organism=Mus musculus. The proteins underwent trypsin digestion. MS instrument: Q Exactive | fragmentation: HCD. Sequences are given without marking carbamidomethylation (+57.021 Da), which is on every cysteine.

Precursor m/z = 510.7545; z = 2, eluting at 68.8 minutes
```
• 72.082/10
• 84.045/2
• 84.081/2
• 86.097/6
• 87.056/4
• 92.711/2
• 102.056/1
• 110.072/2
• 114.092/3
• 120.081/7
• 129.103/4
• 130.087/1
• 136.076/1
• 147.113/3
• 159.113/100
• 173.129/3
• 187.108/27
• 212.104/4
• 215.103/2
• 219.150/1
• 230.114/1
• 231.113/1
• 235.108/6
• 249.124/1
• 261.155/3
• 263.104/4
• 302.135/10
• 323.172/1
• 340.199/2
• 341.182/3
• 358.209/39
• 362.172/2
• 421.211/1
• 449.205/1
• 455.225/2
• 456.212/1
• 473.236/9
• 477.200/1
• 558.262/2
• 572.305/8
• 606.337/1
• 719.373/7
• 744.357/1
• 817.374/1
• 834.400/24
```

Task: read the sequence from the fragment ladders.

Precursor m/z 510.7545 at 2+ works out to 1019.494 Da neutral mass.

y series, read from the C-terminus, beginning at water plus a proton (19.018):
y1 147.113: +128.095 = K
y2 261.155: +114.042 = N
y3 358.209: +97.054 = P
y4 473.236: +115.027 = D
y5 572.305: +99.069 = V
y6 719.373: +147.068 = F
y7 834.400: +115.027 = D
What remains between the final y ion and the whole peptide (MH+)? 186.10 = a mass that would fit S + V

b series from the N-terminal end, starting value H+ (1.007):
b2 187.108: +186.101 = a mass that would fit S + V
b3 302.135: +115.027 = D
b4 449.205: +147.070 = F

These steps get as far as [186.101 Da]DFVDPNK, leaving the gaps open.

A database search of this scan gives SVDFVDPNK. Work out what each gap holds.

- SV: calculated 186.100, observed 186.101
The peptide's calculated mass is 1019.492 Da.

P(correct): 99%
Identified fragments: 72.082: V immonium, 84.081: K-NH3 immonium, 87.056: N immonium, 120.081: F immonium, 129.103: y1-H2O, 130.087: y1-NH3, 147.113: y1, 159.113: a2, 187.108: b2, 212.104: int PN, 215.103: int VD, 235.108: int DF-CO, 261.155: y2, 263.104: int DF, 302.135: b3, 340.199: y3-H2O, 341.182: y3-NH3, 358.209: y3, 362.172: int VDF, 421.211: a4, 449.205: b4, 455.225: y4-H2O, 456.212: y4-NH3, 473.236: y4, 477.200: int DFVD, 572.305: y5, 719.373: y6, 817.374: y7-NH3, 834.400: y7